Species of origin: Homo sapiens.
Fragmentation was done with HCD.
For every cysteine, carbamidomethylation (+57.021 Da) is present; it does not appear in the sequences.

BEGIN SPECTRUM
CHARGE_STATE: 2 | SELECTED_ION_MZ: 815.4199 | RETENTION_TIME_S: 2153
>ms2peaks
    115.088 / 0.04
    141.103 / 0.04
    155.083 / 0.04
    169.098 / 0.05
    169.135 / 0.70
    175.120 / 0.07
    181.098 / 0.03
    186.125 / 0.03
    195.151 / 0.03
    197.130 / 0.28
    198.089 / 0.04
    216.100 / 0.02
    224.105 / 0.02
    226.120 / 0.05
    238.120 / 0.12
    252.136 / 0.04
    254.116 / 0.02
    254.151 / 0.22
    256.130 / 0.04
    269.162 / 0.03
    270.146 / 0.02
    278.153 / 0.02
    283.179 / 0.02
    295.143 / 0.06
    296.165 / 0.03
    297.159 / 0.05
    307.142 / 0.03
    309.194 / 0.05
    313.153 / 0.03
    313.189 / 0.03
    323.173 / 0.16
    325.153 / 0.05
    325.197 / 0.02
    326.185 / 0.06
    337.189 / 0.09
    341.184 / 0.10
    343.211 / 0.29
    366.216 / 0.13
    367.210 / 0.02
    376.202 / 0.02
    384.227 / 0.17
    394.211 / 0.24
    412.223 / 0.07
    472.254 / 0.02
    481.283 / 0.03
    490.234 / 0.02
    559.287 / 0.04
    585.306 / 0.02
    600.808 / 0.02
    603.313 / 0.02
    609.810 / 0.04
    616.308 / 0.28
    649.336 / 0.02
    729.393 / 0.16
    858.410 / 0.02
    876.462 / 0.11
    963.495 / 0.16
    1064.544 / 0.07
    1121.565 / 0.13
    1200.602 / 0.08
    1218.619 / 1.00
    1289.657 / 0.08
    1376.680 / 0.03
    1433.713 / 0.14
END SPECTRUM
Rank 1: PVGSAPGTSFLGSEPAR (confidence 0.99)
Modified residues: none
Molecular formula: C71H112N20O24
Bond coverage: 14 of 16
Organism: Homo sapiens
Precursor neutral mass: 1628.825 Da
Order not fixed by the main ion series: P1-V2, P15-A16
Fragment annotation: 1218.62 (y(12)) | 169.14 (a(2)) | 343.21 (y(3)) | 197.13 (b(2)) | 616.31 (y(6)) | 394.21 (b(5)-H2O) | 254.15 (b(3)) | 384.23 (a(5)) | 729.39 (y(7)) | 323.17 (b(4)-H2O) | 963.50 (y(9)) | 1433.71 (y(15)) | 1121.57 (y(11)) | 238.12 (internal SAP-H2O) | 876.46 (y(8)) | 341.18 (b(4)) | 1289.66 (y(13)) | 1200.60 (y(12)-H2O) | 175.12 (y(1)) | 1064.54 (y(10)) | 412.22 (b(5)) | 326.19 (y(3)-NH3) | 169.10 (internal AP) | 226.12 (internal APG) | 559.29 (y(5)) | 155.08 (internal PG) | 141.10 (internal AP-CO) | 198.09 (internal GSA-H2O) | 609.81 (y(12)++) | 256.13 (internal SAP) | 313.15 (internal GSAP) | 1376.68 (y(14)) | 313.19 (a(4)) | 216.10 (internal GSA) | 472.25 (y(4)) | 600.81 (y(12)-H2O++) | 490.23 (internal PGTSF) | 649.34 (b(8)-H2O)